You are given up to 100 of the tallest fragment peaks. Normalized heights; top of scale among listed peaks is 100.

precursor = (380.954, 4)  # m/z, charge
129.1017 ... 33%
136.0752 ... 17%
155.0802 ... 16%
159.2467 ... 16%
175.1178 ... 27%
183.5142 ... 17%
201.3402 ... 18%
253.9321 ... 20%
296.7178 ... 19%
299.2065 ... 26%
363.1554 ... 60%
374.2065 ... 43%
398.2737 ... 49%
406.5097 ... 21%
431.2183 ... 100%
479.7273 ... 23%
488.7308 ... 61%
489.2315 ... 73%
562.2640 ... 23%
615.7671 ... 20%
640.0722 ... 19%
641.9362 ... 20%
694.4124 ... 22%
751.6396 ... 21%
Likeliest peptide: KAVVFDDRWASAR, probability 90%
Formula: C68H105N21O19
Theoretical neutral mass: 1519.7896 Da
Intensity explained: 50%
Cleavages seen: 5 of 12
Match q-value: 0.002
Protein match: Fatty acid synthase (MSMEI_4637, I7GCU8)
Residues: 2052-2064
Taxon: Mycolicibacterium smegmatis
Precursor neutral mass: 1519.787 Da
Order not fixed by the main ion series: K1-V3, D7-A12
What each peak is: {"175.12": "y1 +R", "431.22": "y7²⁺", "488.73": "y8²⁺ +D", "562.26": "y9²⁺ +F", "299.21": "b3 +KAV", "398.27": "b4 +V", "479.73": "y8-H2O²⁺", "489.23": "y8²⁺+i"}

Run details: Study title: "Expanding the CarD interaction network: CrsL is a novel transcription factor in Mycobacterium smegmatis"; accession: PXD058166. Species of origin: Mycolicibacterium smegmatis. The protein sample was treated with trypsin for digestion. Instrument = Orbitrap Fusion Lumos; fragmentation = HCD.